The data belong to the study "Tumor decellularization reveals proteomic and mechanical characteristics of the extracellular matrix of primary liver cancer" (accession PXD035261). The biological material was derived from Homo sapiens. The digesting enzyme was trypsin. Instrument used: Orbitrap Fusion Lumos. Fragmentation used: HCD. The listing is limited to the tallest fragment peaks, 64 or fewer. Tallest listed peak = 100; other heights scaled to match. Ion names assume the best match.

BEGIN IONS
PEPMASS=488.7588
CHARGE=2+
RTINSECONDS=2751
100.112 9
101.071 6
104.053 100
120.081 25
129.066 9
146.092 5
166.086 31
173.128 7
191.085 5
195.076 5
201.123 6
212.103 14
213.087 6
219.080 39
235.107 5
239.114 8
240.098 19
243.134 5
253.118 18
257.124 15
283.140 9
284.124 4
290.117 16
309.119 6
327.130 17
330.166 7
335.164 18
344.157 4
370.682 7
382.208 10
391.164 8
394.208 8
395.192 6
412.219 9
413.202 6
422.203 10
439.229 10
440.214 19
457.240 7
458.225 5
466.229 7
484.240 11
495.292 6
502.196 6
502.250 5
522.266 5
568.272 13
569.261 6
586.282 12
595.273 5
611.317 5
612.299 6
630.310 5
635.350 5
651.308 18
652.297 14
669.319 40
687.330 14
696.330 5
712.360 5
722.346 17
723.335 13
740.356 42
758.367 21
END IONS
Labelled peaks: {"y1 +F": 166.086, "y2 +S": 253.118, "y4 +AA": 395.192, "b2 +NP": 212.103, "b3 +A": 283.140, "b4 +V": 382.208, "b5 +L": 495.292, "y2-18": 235.107, "b2-17": 195.076, "b7-18": 635.350, "imm(F)": 120.081}
Peptide call: NPAVLSAASF
How sure: almost certain
Runners-up: none in contention
Elemental formula: C44H69N11O14
Monoisotopic mass: 975.5025 Da
Precursor mass error: +0.5 ppm
Backbone bonds with an ion: 7 of 9
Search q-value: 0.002
From protein: Protein transport protein Sec31A (SEC31A, O94979)
Position in protein: 315-324
Taxon: Homo sapiens
Measured neutral mass: 975.503 Da
Stretches of unproven order: N1-P2